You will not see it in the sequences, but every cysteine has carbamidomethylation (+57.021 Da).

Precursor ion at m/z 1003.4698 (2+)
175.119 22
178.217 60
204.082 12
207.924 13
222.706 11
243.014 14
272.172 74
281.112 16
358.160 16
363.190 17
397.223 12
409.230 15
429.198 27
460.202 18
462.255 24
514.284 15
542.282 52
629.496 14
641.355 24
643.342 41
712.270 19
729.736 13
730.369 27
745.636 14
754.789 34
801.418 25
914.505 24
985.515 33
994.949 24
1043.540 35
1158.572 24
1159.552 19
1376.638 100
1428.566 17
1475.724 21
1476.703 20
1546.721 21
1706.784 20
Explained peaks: 1376.638 -> y12; 272.172 -> y2; 643.342 -> y5; 1043.540 -> y9; 429.198 -> DELA internal; 730.369 -> y6; 801.418 -> y7; 1158.572 -> y10; 914.505 -> y8; 994.949 -> prec-NH3++; 175.119 -> y1; 1546.721 -> y14; 1475.724 -> y13; 1706.784 -> y15; 460.202 -> b3; 358.160 -> DEL internal; 409.230 -> y3
Plausible peptides: {"WLCAVSMDELASPHHPR": "99%"}
PTMs: only the fixed ones
Calculated mass: 2004.9298 Da
Mass error: -2.4 ppm
Bonds covered: 13 of 16
Taxon: Homo sapiens
Order not fixed by the main ion series: W1-L2, S6-M7, P13-H14

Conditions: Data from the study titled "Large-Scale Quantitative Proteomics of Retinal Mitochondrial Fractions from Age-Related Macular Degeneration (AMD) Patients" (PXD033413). The sample is from Homo sapiens. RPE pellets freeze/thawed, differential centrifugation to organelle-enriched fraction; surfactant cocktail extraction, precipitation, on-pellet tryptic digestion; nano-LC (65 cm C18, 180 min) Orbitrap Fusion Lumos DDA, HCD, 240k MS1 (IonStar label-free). The protease here was trypsin. Instrument used: Orbitrap Fusion Lumos.